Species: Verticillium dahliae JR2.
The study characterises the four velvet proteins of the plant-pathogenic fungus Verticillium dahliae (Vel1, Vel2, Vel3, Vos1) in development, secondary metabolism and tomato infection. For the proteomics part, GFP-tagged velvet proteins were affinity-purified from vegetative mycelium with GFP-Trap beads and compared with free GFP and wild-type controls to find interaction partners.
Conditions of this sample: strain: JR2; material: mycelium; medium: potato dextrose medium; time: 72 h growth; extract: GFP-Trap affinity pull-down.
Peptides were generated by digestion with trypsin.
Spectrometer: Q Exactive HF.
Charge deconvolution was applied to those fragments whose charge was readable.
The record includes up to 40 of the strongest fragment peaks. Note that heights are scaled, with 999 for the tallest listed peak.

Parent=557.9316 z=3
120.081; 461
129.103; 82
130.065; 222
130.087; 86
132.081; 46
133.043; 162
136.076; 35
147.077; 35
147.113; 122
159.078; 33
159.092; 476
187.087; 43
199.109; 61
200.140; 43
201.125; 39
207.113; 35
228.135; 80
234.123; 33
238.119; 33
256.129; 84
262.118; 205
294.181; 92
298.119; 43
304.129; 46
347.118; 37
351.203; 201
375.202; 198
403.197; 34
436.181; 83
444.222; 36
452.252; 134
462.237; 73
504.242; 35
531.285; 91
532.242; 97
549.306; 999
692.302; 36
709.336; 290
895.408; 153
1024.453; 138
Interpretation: SSFNLVEWC(cam)PTGFK
Confidence in the match: confident, 99%
Monoisotopic mass: 1670.7763 Da; Mass error: -2.0 ppm; Intensity explained: 90%; Cleavages seen: 9 of 13; Protein match: Tubulin alpha chain (BJF96_g7765, A0A2J8CQZ0); Neutral mass: 1670.773 Da
Peaks accounted for:
120.081; 461 F immonium
129.103; 82 y1-H2O
130.065; 222 ?
130.087; 86 y1-NH3
132.081; 46 ?
133.043; 162 C(cam) immonium
136.076; 35 ?
147.077; 35 a2
147.113; 122 y1
159.078; 33 internal-TG
159.092; 476 W immonium
187.087; 43 ?
199.109; 61 internal-PT
200.140; 43 internal-NL-CO
201.125; 39 ?
207.113; 35 ?
228.135; 80 internal-NL
234.123; 33 internal-FN-CO
238.119; 33 internal-PTG-H2O
256.129; 84 internal-PTG
262.118; 205 internal-FN
294.181; 92 y2
298.119; 43 ?
304.129; 46 b3-H2O
347.118; 37 internal-WC(cam)
351.203; 201 y3
375.202; 198 internal-FNL
403.197; 34 internal-PTGF
436.181; 83 b4
444.222; 36 ?
452.252; 134 y4
462.237; 73 internal-SFNL
504.242; 35 ?
531.285; 91 y5-H2O
532.242; 97 b5-NH3
549.306; 999 y5
692.302; 36 y6-NH3
709.336; 290 y6
895.408; 153 y7
1024.453; 138 y8